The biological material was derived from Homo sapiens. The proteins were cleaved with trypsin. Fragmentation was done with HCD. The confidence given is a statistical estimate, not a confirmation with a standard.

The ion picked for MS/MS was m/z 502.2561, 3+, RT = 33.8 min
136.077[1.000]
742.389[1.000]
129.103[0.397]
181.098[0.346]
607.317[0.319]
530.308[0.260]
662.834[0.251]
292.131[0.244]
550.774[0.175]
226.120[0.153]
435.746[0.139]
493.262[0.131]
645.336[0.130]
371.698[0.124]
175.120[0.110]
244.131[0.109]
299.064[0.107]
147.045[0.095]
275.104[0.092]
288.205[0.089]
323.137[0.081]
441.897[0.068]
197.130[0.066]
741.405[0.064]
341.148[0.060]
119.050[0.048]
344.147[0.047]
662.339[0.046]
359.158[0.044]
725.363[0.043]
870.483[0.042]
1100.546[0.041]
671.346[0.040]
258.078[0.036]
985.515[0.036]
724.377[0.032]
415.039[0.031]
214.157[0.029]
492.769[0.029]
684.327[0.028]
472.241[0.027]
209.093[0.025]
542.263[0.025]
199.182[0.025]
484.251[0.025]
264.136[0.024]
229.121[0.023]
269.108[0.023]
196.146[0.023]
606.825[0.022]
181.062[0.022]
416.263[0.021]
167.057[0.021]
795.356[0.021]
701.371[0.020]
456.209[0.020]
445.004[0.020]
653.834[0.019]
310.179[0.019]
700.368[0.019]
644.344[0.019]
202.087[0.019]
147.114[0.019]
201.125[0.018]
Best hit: YQIDDKPN(+0.98)NQIR
Estimated probability: 95%
PTMs: deamidation on N8; Explained intensity: 70%; Organism: Homo sapiens; Order taken from the database: none
Interpreted peaks:
imm. Y: 136.077
y1: 175.120
internal ID-CO: 201.125
internal ID: 229.121
internal DK: 244.131
a2: 264.136
b2-NH3: 275.104
y2: 288.205
b2: 292.131
internal IDD: 344.147
internal DDK: 359.158
y6^2+: 371.698
y3: 416.263
y7^2+: 435.746
internal DDKP: 456.209
internal IDDK: 472.241
y8-H2O^2+: 484.251
y8^2+: 493.262
y4: 530.308
y9-NH3^2+: 542.263
y9^2+: 550.774
y10^2+: 607.317
y5: 645.336
y11-H2O^2+: 662.339
y11-NH3^2+: 662.834
y11^2+: 671.346
y6-NH3: 725.363
y6: 742.389
y7: 870.483
y8: 985.515
y9: 1100.546